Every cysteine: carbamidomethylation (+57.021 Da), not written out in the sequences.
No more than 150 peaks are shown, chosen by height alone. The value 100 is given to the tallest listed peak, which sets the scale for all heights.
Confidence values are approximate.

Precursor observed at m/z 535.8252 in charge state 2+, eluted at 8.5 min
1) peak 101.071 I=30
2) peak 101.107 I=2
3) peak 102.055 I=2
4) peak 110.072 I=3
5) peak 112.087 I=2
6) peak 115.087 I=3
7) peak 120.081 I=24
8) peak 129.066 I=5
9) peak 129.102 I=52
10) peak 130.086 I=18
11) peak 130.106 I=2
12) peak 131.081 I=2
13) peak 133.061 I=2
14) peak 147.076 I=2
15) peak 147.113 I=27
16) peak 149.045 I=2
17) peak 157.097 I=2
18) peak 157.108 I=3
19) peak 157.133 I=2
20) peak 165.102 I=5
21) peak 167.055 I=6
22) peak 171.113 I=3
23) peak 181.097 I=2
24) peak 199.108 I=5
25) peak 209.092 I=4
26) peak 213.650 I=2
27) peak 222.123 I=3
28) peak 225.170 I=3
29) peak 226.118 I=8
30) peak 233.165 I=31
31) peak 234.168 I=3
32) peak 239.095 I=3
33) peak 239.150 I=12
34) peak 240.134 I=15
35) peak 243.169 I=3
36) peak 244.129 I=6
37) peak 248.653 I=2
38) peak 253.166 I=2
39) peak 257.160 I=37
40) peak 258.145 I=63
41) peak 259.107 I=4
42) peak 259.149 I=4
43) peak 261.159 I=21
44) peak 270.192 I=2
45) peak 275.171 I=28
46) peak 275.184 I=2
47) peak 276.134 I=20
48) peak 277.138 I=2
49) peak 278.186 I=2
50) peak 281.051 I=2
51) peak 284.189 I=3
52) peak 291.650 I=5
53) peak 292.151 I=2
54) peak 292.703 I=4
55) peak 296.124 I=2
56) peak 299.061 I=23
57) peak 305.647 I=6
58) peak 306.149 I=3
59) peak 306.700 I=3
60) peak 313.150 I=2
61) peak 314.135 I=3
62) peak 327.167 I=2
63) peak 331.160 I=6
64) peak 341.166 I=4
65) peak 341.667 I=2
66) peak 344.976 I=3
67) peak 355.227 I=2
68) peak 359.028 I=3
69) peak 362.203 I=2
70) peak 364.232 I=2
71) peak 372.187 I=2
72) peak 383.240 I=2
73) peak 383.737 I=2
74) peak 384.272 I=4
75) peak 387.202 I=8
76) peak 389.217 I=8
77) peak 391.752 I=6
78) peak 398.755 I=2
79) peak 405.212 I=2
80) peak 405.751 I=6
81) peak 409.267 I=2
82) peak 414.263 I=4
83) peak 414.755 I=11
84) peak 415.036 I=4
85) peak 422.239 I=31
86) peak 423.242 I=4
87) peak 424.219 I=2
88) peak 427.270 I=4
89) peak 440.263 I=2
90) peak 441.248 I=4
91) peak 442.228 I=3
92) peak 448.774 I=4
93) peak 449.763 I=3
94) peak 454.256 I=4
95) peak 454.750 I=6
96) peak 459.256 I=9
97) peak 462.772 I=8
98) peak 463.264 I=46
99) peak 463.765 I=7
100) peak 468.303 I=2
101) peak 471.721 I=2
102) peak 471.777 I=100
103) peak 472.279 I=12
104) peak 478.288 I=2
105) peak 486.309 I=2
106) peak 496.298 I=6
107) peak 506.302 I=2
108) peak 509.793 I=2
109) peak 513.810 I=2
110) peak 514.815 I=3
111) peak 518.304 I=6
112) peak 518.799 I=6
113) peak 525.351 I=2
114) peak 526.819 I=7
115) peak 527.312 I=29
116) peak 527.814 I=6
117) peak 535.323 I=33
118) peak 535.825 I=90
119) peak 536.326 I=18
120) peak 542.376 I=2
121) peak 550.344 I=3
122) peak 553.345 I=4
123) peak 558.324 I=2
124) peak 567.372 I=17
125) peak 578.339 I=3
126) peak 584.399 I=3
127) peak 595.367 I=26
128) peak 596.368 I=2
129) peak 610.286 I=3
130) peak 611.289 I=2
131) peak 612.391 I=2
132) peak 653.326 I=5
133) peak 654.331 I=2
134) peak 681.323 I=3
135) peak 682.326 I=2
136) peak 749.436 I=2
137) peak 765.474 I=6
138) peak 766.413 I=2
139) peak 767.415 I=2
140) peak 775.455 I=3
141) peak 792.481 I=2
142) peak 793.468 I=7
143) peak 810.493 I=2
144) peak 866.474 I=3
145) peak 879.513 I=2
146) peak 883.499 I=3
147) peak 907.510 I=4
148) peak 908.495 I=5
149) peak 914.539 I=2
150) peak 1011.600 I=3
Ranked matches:
* RLRSVPTNK | firm
Formula: C45H83N17O13
Theoretical neutral mass: 1069.6356 Da
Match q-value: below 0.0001
Protein match: ADP-ribosylation factor GTPase-activating protein 3 (Arfgap3, Q9D8S3)
Position in protein: 15-23
Protein's organism: Mus musculus
Order taken from the database: R3-S4
Fragment ions:
147.11	y1
261.16	y2
362.20	y3
459.26	y4
558.32	y5
914.54	y8
270.19	b2
612.39	b5
306.70	b5²⁺
355.23	b6²⁺
810.49	b7
405.75	b7²⁺
462.77	b8²⁺
129.10	y1-H2O
130.09	y1-NH3
244.13	y2-NH3
441.25	y4-H2O
442.23	y4-NH3
253.17	b2-NH3
409.27	b3-NH3
496.30	b4-NH3
248.65	b4-NH3²⁺
595.37	b5-NH3
792.48	b7-H2O
793.47	b7-NH3
907.51	b8-NH3
454.26	b8-NH3²⁺
584.40	a5
526.82	precursor-H2O²⁺
527.31	precursor-NH3²⁺
535.83	precursor²⁺
313.15	internal PTN
440.26	internal RSVP
101.11	Imm-K
112.09	Imm-R-NH3
130.11	y1-H2O 13C
527.81	precursor-NH3²⁺ 13C
536.33	precursor²⁺ 13C
596.37	b5-NH3 13C

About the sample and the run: The sample derives from Mus musculus. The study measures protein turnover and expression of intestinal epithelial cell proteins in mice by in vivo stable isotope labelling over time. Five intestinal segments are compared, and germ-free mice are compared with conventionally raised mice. Conditions of this sample: fraction: SAX fraction pH 11. enzyme=trypsin. Precursor fragmentation: HCD.